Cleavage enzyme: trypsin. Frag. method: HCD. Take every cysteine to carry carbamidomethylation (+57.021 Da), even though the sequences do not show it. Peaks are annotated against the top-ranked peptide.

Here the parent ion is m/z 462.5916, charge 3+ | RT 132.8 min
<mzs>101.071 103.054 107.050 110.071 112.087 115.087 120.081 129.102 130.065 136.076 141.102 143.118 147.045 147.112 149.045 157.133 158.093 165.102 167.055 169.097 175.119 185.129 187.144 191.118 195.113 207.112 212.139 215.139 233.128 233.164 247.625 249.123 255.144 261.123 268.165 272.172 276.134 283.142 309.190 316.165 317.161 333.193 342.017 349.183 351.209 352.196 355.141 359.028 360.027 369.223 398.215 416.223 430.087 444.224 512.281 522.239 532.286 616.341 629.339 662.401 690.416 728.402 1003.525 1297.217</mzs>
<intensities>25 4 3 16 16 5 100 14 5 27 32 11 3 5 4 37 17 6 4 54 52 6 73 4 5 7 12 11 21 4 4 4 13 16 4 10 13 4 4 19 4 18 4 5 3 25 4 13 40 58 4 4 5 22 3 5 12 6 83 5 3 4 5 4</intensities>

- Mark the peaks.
  - immonium F, 120.081
- y5, 629.339
- a2, 187.144
- y3, 369.223
- internal-PA, 169.097
- y1, 175.119
- internal-PA-CO, 141.102
- immonium Y, 136.076
- y3-NH3, 352.196
- immonium Q, 101.071
- internal-PAFQ, 444.224
- internal-PY-CO, 233.128
- internal-PAF, 316.165
- y1-NH3, 158.093
- internal-PY, 261.123
- immonium R-NH3, 112.087
- y2-NH3, 255.144
- internal-FQ, 276.134
- y4, 532.286
- b2, 215.139
- y2, 272.172
- internal-PP, 195.113
- y8, 1003.525
- y6, 728.402
- b5-H2O, 512.281

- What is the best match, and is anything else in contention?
  TLPAFQVPYPPR
Confidence: near certain

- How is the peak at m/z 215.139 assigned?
  m/z: 215.139 | Ion: b2 | Description: the first 2 residues (TL), charge 1+